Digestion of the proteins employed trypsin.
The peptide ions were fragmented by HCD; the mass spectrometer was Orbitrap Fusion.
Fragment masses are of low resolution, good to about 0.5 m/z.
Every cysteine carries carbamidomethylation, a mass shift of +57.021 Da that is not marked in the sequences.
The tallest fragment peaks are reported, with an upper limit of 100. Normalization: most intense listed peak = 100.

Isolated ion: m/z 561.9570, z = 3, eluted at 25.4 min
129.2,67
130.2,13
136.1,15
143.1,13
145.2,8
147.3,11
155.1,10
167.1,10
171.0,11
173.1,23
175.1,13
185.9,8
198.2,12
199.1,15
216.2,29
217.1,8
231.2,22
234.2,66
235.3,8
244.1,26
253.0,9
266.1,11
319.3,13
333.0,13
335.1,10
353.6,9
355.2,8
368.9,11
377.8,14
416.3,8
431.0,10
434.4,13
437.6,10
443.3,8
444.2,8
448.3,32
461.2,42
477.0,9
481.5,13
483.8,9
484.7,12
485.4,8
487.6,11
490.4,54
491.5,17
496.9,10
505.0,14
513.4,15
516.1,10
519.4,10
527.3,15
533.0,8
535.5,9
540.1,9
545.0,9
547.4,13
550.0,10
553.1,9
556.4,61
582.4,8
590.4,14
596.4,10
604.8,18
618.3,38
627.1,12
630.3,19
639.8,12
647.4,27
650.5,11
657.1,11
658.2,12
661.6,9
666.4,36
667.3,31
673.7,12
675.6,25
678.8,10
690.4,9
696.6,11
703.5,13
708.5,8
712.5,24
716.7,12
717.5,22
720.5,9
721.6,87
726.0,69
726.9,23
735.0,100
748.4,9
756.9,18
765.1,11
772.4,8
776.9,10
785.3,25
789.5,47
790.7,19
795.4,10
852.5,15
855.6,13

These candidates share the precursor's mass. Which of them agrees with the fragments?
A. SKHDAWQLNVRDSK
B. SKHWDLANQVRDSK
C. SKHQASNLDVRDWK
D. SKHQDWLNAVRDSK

SKHQDWLNAVRDSK, choice D.

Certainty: near certain, 99%
Marked peaks:
735.0	y12²⁺
726.0	b12²⁺
129.2	y1-H2O
234.2	y2
556.4	p-H2O³⁺
490.4	y12³⁺
789.5	y7
666.4	y11²⁺
448.3	b7²⁺
216.2	b2 or y2-H2O
675.6	y6
790.7	y7 13C
590.4	b10²⁺
147.3	y1
596.4	b5
545.0	y9²⁺